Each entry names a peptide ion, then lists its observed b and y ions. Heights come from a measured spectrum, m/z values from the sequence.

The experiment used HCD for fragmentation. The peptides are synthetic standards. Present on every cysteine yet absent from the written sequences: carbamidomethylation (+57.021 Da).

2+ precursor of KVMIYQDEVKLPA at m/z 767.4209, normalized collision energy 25
187.108 (100) [y2] | 674.371 (64) [b11^2+] | 1347.734 (24) [b11] | 300.192 (17) [y3]
1106.555 (16) [b9] | 1234.650 (12) [b10] | 722.897 (8) [b12^2+] | 617.829 (7) [b10^2+]
472.295 (7) [b4] | 1007.487 (6) [b8] | 228.171 (5) [b2] | 428.287 (5) [y4]
1062.547 (4) [y9] | 635.359 (3) [b5] | 878.444 (3) [b7] | 359.211 (3) [b3]
763.417 (3) [b6] | 1306.671 (2) [y11] | 899.483 (1) [y8] | 1175.631 (1) [y10]
771.425 (1) [y7] | 527.355 (1) [y5] | 656.398 (1) [y6] | 1405.740 (1) [y12]
504.247 (1) [b8^2+] | 553.781 (1) [b9^2+] | 439.726 (1) [b7^2+]

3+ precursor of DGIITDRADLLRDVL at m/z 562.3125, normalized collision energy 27
700.399 (100) [y12^2+] | 643.857 (51) [y11^2+] | 286.140 (13) [b3] | 593.333 (6) [y10^2+]
756.941 (4) [y13^2+] | 535.819 (2) [y9^2+] | 173.056 (2) [b2] | 777.418 (1) [b14^2+]
399.224 (1) [b4] | 615.382 (1) [y5] | 132.102 (1) [y1] | 727.884 (1) [b13^2+]
785.452 (1) [y14^2+] | 502.298 (1) [y4] | 843.493 (1) [y7] | 957.464 (1) [b9]
914.531 (1) [y8] | 500.271 (1) [b5] | 364.737 (1) [y6^2+] | 670.370 (1) [b12^2+]
479.235 (1) [b9^2+] | 421.722 (1) [b8^2+] | 231.170 (1) [y2]

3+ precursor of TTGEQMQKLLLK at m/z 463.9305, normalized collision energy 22
594.344 (100) [y10^2+] | 644.868 (29) [y11^2+] | 203.103 (16) [b2] | 501.312 (4) [y8^2+]
565.834 (3) [y9^2+] | 147.113 (3) [y1] | 260.197 (1) [y2] | 742.519 (1) [y6]
873.559 (1) [y7] | 614.460 (1) [y5] | 486.365 (1) [y4] | 373.281 (1) [y3]
1001.618 (1) [y8] | 307.734 (1) [y5^2+]

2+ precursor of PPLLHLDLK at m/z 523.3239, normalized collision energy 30
786.451 (100) [b7] | 260.197 (95) [y2] | 474.797 (79) [y8^2+] | 948.588 (47) [y8]
147.113 (29) [y1] | 393.729 (28) [b7^2+] | 738.451 (18) [y6] | 851.535 (16) [y7]
625.367 (14) [y5] | 899.535 (13) [b8] | 421.281 (10) [b4] | 558.340 (9) [b5]
308.197 (7) [b3] | 671.424 (6) [b6] | 375.224 (6) [y3] | 488.308 (6) [y4]
450.271 (5) [b8^2+] | 426.271 (3) [y7^2+] | 195.113 (3) [b2] | 369.729 (2) [y6^2+]
279.674 (1) [b5^2+] | 313.187 (1) [y5^2+] | 336.216 (1) [b6^2+]

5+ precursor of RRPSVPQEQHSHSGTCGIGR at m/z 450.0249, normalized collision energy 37
402.246 (100) [y4] | 232.140 (71) [y2] | 562.277 (50) [y5] | 562.280 (50) [b15^3+]
475.762 (41) [b8^2+] | 539.791 (37) [b9^2+] | 411.241 (36) [b7^2+] | 175.119 (28) [y1]
345.224 (26) [y3] | 298.685 (26) [b5^2+] | 651.837 (23) [b11^2+] | 608.321 (22) [b10^2+]
347.211 (9) [b6^2+] | 509.591 (9) [b13^3+] | 720.346 (8) [y7] | 720.366 (8) [b12^2+]
249.151 (7) [b4^2+] | 528.598 (7) [b14^3+] | 405.883 (6) [b10^3+] | 807.378 (6) [y8]
663.324 (6) [y6] | 480.580 (5) [b12^3+] | 281.642 (5) [y5^2+] | 157.108 (5) [b2^2+]
313.210 (5) [b2]

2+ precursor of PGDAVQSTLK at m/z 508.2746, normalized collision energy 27
918.489 (100) [y9] | 861.468 (46) [y8] | 270.108 (40) [b3] | 341.146 (38) [b4]
576.335 (36) [y5] | 675.404 (35) [y6] | 155.081 (35) [b2] | 746.441 (29) [y7]
147.113 (25) [y1] | 440.214 (25) [b5] | 448.277 (22) [y4] | 568.273 (12) [b6]
260.197 (10) [y2] | 361.245 (5) [y3] | 756.352 (4) [b8] | 869.436 (4) [b9]
655.305 (2) [b7] | 338.205 (1) [y6^2+]

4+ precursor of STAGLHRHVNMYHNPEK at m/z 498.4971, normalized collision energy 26
601.634 (100) [y15^3+] | 577.955 (26) [y14^3+] | 540.260 (13) [b14^3+] | 635.316 (13) [y16^3+]
189.087 (12) [b2] | 487.251 (11) [y4] | 615.625 (8) [b16^3+] | 373.208 (7) [y3]
147.113 (6) [y1] | 521.253 (5) [y12^3+] | 502.246 (3) [b13^3+] | 684.336 (3) [b12^2+]
624.310 (2) [y5] | 752.865 (2) [b13^2+] | 602.804 (2) [b11^2+]

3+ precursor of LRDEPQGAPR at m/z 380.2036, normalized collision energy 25
400.230 (100) [y4] | 514.262 (66) [b4] | 306.161 (20) [b5^2+] | 272.172 (17) [y2]
528.289 (11) [y5] | 313.174 (10) [y6^2+] | 611.315 (9) [b5] | 370.190 (7) [b6^2+]
385.219 (7) [b3] | 343.209 (6) [y3] | 257.635 (5) [b4^2+] | 513.260 (4) [y9^2+]
175.119 (3) [y1] | 398.701 (3) [b7^2+] | 270.192 (2) [b2] | 739.373 (2) [b6]
796.395 (2) [b7] | 136.589 (1) [y2^2+] | 172.108 (1) [y3^2+]

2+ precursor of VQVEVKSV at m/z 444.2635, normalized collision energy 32
228.134 (100) [b2] | 333.213 (69) [y3] | 660.393 (46) [y6] | 432.282 (36) [y4]
385.724 (33) [b7^2+] | 561.324 (26) [y5] | 205.118 (16) [y2] | 118.086 (9) [y1]
327.203 (7) [b3] | 788.451 (7) [y7] | 770.441 (5) [b7] | 555.314 (2) [b5]
330.700 (2) [y6^2+] | 394.729 (1) [y7^2+]

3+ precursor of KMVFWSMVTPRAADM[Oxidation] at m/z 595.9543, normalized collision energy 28
676.308 (100) [y6] | 777.356 (68) [y7] | 910.431 (51) [b7] | 166.053 (39) [y1]
779.391 (36) [b6] | 876.424 (33) [y8] | 810.905 (21) [b14^2+] | 1009.500 (19) [b8]
338.658 (18) [y6^2+] | 389.182 (16) [y7^2+] | 555.777 (15) [b9^2+] | 753.391 (9) [b13^2+]
506.280 (8) [b4] | 692.359 (8) [b5] | 281.080 (8) [y2] | 1007.465 (6) [y9]
359.211 (5) [b3] | 1094.497 (4) [y10] | 714.326 (3) [y12^2+] | 390.199 (3) [b6^2+]
504.236 (3) [y9^2+] | 455.719 (2) [b7^2+] | 438.716 (2) [y8^2+]

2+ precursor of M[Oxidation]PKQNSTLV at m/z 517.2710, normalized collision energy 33
803.372 (100) [b7] | 231.170 (96) [y2] | 118.086 (46) [y1] | 615.292 (46) [b5]
702.324 (35) [b6] | 402.189 (19) [b7^2+] | 916.456 (18) [b8] | 351.666 (16) [b6^2+]
501.249 (13) [b4] | 308.150 (12) [b5^2+] | 373.190 (11) [b3] | 245.095 (10) [b2]
886.499 (6) [y8]

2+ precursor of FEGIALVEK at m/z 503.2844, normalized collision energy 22
729.451 (100) [y7] | 277.118 (72) [b2] | 559.345 (23) [y5] | 858.493 (11) [y8]
334.140 (10) [b3] | 447.224 (8) [b4] | 147.113 (5) [y1] | 488.308 (4) [y4]
672.429 (3) [y6] | 375.224 (3) [y3] | 276.155 (3) [y2] | 631.345 (2) [b6]
518.261 (1) [b5] | 429.750 (1) [y8^2+]

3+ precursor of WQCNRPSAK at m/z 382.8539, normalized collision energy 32
147.113 (100) [y1] | 416.708 (58) [y7^2+] | 402.235 (58) [y4] | 672.379 (40) [y6]
218.150 (35) [y2] | 832.409 (31) [y7] | 480.738 (29) [y8^2+] | 305.182 (21) [y3]
558.336 (16) [y5] | 336.693 (15) [y6^2+] | 315.145 (5) [b2] | 279.672 (4) [y5^2+]
842.373 (3) [b6] | 500.725 (2) [b8^2+]